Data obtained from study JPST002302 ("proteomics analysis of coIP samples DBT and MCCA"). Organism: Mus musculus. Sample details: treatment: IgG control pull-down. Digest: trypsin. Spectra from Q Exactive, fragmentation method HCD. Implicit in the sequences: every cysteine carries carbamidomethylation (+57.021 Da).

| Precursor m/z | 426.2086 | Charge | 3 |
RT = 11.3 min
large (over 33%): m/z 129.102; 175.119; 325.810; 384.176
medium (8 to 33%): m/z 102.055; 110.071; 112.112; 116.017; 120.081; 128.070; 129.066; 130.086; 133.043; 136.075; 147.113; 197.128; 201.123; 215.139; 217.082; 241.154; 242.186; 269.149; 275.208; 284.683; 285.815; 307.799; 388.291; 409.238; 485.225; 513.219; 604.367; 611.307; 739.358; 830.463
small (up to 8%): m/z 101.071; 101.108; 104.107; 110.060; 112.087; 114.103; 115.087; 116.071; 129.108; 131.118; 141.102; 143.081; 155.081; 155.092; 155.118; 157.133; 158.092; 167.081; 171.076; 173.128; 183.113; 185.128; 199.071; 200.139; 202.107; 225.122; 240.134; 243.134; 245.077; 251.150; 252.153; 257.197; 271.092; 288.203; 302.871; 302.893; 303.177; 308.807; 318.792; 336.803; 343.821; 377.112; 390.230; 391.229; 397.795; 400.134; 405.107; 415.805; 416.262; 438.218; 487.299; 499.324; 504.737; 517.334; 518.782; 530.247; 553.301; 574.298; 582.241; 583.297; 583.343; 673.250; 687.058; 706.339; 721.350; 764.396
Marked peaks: 147.113 y1; 275.208 y2; 388.291 y3; 517.334 y4; 604.367 y5; 764.396 y6; 504.737 y8²⁺; 269.149 b2; 384.176 b3; 513.219 b4; 673.250 b5; 129.102 y1-H2O; 130.086 y1-NH3; 257.197 y2-H2O; 499.324 y4-H2O; 438.218 y7-H2O²⁺; 112.112 a1; 241.154 a2; 485.225 a4; 377.112 int ECS; 405.107 int DEC; 101.108 imm K; 102.055 imm E; 133.043 imm C(cam)
ID: (+26)-LEDECSELKK
Posterior probability: 90%
Also possible: none
Modified residues: an acetaldehyde adduct on the N-terminus | Mass error: +1.8 ppm | Share of listed intensity explained: 43% | Stretches of unproven order: L1-E2